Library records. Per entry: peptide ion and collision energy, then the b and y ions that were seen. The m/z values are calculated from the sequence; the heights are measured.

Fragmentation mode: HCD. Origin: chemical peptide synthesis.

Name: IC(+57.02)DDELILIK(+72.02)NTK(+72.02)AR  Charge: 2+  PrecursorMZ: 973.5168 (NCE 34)
175.12 14 <y1> | 246.16 6 <y2> | 446.27 6 <y3> | 547.32 7 <y4> |
661.36 22 <y5> | 861.48 59 <y6> | 974.56 52 <y7> | 1087.65 100 <y8> |
1200.73 53 <y9> | 1313.82 19 <y10> | 1442.86 5 <y11> | 1557.88 6 <y12> |
1672.91 11 <y13>

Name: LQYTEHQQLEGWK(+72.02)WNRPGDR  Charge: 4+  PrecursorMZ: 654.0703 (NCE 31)
175.12 100 <y1> | 242.15 87 <b2> | 444.22 18 <y4> | 450.73 2 <y7^2+> |
506.26 42 <b4> | 550.78 10 <y8^2+> | 571.29 1 <b9^2+> | 635.81 6 <b10^2+> |
660.33 30 <y15^3+> | 664.32 3 <b11^2+> | 672.33 54 <y10^2+> | 703.34 4 <y16^3+> |
714.36 5 <y6> | 736.86 49 <y11^2+> | 737.02 29 <y17^3+> | 757.36 2 <b12^2+> |
772.36 3 <b6> | 775.38 5 <b18^3+> | 791.38 94 <y18^3+> | 793.40 13 <y12^2+> |
834.06 24 <y19^3+> | 857.42 72 <b13^2+> | 857.43 72 <y13^2+> | 900.42 7 <b7> |
921.46 61 <y14^2+> | 950.45 2 <b14^2+> | 989.99 26 <y15^2+> | 1054.51 12 <y16^2+> |
1105.03 17 <y17^2+> | 1141.56 1 <b9> | 1250.59 1 <y19^2+>

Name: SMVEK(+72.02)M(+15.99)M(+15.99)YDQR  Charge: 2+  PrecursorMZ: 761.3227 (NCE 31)
175.12 58 <y1> | 219.08 95 <b2> | 303.18 100 <y2> | 318.15 12 <b3> |
418.20 18 <y3> | 447.19 6 <b4> | 538.23 16 <y7^2+> | 581.27 10 <y4> |
602.75 5 <y8^2+> | 647.31 11 <b5> | 728.30 25 <y5> | 875.34 21 <y6> |
1075.45 25 <y7> | 1204.50 13 <y8>

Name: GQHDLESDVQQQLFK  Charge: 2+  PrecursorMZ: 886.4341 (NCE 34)
147.11 72 <y1> | 186.09 17 <b2> | 294.18 71 <y2> | 323.15 57 <b3> |
407.27 26 <y3> | 438.17 100 <b4> | 535.32 40 <y4> | 551.26 75 <b5> |
555.25 20 <b10^2+> | 619.28 14 <b11^2+> | 663.38 19 <y5> | 680.30 58 <b6> |
791.44 21 <y6> | 793.89 31 <y13^2+> | 882.36 22 <b8> | 890.51 26 <y7> |
981.43 42 <b9> | 1092.57 48 <y9> | 1109.49 18 <b10> | 1221.61 41 <y10> |
1334.70 36 <y11> | 1449.72 37 <y12>

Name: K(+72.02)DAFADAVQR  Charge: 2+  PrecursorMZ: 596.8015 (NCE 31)
175.12 100 <y1> | 303.18 15 <y2> | 316.15 51 <b2> | 387.19 91 <b3> |
402.25 19 <y3> | 403.71 3 <y7^2+> | 439.23 16 <y8^2+> | 473.28 33 <y4> |
588.31 52 <y5> | 605.29 10 <b5> | 659.35 73 <y6> | 720.32 1 <b6> |
791.36 1 <b7> | 806.42 48 <y7> | 877.45 63 <y8> | 890.43 5 <b8> |
992.48 35 <y9> | 1018.48 1 <b9>

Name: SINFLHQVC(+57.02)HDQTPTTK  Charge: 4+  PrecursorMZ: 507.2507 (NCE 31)
147.11 26 <y1> | 201.12 56 <b2> | 248.16 15 <y2> | 349.21 10 <y3> |
446.26 36 <y4> | 462.23 6 <b4> | 484.56 43 <y12^3+> | 522.26 13 <y13^3+> |
544.25 12 <y9^2+> | 547.31 7 <y5> | 571.28 22 <y14^3+> | 593.78 2 <y10^2+> |
609.29 100 <y15^3+> | 646.99 7 <y16^3+> | 657.81 17 <y11^2+> | 675.37 21 <y6> |
676.31 3 <b11^2+> | 726.34 64 <y12^2+> | 782.88 30 <y13^2+> | 790.39 17 <y7> |
840.44 1 <b7> | 856.41 3 <y14^2+> | 927.45 11 <y8> | 940.44 1 <b16^2+> |
1087.48 14 <y9> | 1186.55 7 <y10> | 1314.61 9 <y11>

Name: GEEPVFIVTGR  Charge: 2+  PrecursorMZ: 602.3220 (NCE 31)
175.12 97 <y1> | 187.07 48 <b2> | 232.14 59 <y2> | 316.11 46 <b3> |
413.17 58 <b4> | 432.26 58 <y4> | 444.77 10 <y8^2+> | 545.34 25 <y5> |
692.41 55 <y6> | 791.48 18 <y7> | 888.53 100 <y8> | 1017.57 16 <y9>

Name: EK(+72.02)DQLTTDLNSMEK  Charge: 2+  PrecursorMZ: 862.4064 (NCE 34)
147.11 25 <y1> | 276.16 14 <y2> | 330.17 33 <b2> | 407.20 11 <y3> |
445.19 7 <b3> | 494.23 27 <y4> | 608.27 30 <y5> | 721.35 29 <y6> |
836.38 22 <y7> | 937.43 42 <y8> | 1038.48 100 <y9> | 1151.56 38 <y10> |
1279.62 8 <y11> | 1394.65 28 <y12>

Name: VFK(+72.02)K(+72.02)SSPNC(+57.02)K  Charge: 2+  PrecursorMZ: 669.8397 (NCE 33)
147.11 31 <y1> | 247.14 35 <b2> | 447.26 100 <b3> | 647.38 7 <b4> |
821.44 8 <b6>

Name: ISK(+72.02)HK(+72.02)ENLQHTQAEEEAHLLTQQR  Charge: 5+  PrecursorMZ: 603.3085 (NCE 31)
175.12 83 <y1> | 180.10 3 <b4^3+> | 201.12 86 <b2> | 269.65 11 <b4^2+> |
303.18 9 <y2> | 323.19 2 <y5^2+> | 369.71 7 <b5^2+> | 379.73 3 <y6^2+> |
431.24 12 <y3> | 434.23 4 <b6^2+> | 448.26 50 <y7^2+> | 483.78 46 <y8^2+> |
487.59 8 <b11^3+> | 491.25 14 <b7^2+> | 532.28 81 <y4> | 548.30 16 <y9^2+> |
553.95 1 <b13^3+> | 596.97 60 <b14^3+> | 597.63 65 <y15^3+> | 611.82 4 <b9^2+> |
612.82 8 <y10^2+> | 639.98 7 <b15^3+> | 640.32 6 <y16^3+> | 645.37 100 <y5> |
678.01 11 <y17^3+> | 712.86 38 <y12^2+> | 716.03 23 <y18^3+> | 752.36 18 <b18^3+> |
758.45 65 <y6> | 759.04 15 <y19^3+> | 776.89 22 <y13^2+> | 794.91 28 <b12^2+> |
825.75 24 <y20^3+> | 827.41 27 <y14^2+> | 830.43 21 <b13^2+> | 867.46 1 <b6> |
871.43 14 <y21^3+> | 894.95 5 <b14^2+> | 895.51 19 <y7> | 895.94 27 <y15^2+> |
959.47 5 <b15^2+> | 959.97 15 <y16^2+> | 966.55 1 <y8> | 981.50 12 <b7> |
1023.99 10 <b16^2+> | 1073.54 5 <y18^2+> | 1095.59 2 <y9>

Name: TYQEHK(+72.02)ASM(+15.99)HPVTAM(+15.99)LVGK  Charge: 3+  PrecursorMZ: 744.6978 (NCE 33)
147.11 36 <y1> | 204.13 100 <y2> | 265.12 26 <b2> | 303.20 22 <y3> |
393.18 17 <b3> | 416.29 11 <y4> | 466.27 36 <y9^2+> | 522.22 8 <b4> |
534.80 7 <y10^2+> | 563.32 6 <y5> | 608.31 7 <y11^2+> | 634.36 9 <y6> |
651.28 12 <b10^2+> | 659.28 20 <b5> | 687.35 19 <y13^2+> | 735.41 34 <y7> |
749.34 16 <b12^2+> | 787.41 7 <y14^2+> | 799.87 18 <b13^2+> | 834.48 10 <y8> |
835.39 31 <b14^2+> | 855.94 22 <y15^2+> | 859.39 29 <b6> | 908.90 67 <b15^2+> |
920.46 16 <y16^2+> | 930.43 22 <b7> | 931.53 82 <y9> | 965.45 14 <b16^2+> |
1014.98 10 <b17^2+> | 1017.46 19 <b8> | 1068.59 10 <y10> | 1164.50 22 <b9> |
1301.56 18 <b10>

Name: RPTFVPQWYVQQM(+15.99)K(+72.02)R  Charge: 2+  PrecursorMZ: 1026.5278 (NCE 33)
175.12 100 <y1> | 375.24 23 <y2> | 502.28 17 <b4> | 601.35 59 <b5> |
826.46 22 <b7> | 1012.54 19 <b8> | 1175.60 27 <b9> | 1274.67 34 <b10> |
1402.73 18 <b11> | 1451.71 24 <y10> | 1530.79 16 <b12>

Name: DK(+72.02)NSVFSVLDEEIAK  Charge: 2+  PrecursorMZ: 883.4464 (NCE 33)
147.11 19 <y1> | 218.15 21 <y2> | 316.15 100 <b2> | 331.23 18 <y3> |
430.19 56 <b3> | 460.28 22 <y4> | 502.27 4 <y9^2+> | 517.23 28 <b4> |
589.32 22 <y5> | 616.29 6 <b5> | 704.35 29 <y6> | 817.43 40 <y7> |
916.50 19 <y8> | 1003.53 54 <y9> | 1150.60 97 <y10> | 1249.67 18 <y11> |
1336.70 16 <y12> | 1450.74 16 <y13>

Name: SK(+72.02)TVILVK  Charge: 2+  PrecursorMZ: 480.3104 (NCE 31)
147.11 47 <y1> | 246.18 27 <y2> | 286.21 4 <y5^2+> | 288.16 33 <b2> |
359.27 15 <y3> | 389.20 19 <b3> | 436.79 16 <y7^2+> | 472.35 10 <y4> |
488.27 5 <b4> | 571.42 13 <y5> | 601.36 4 <b5> | 672.47 100 <y6> |
714.44 2 <b6> | 872.58 4 <y7>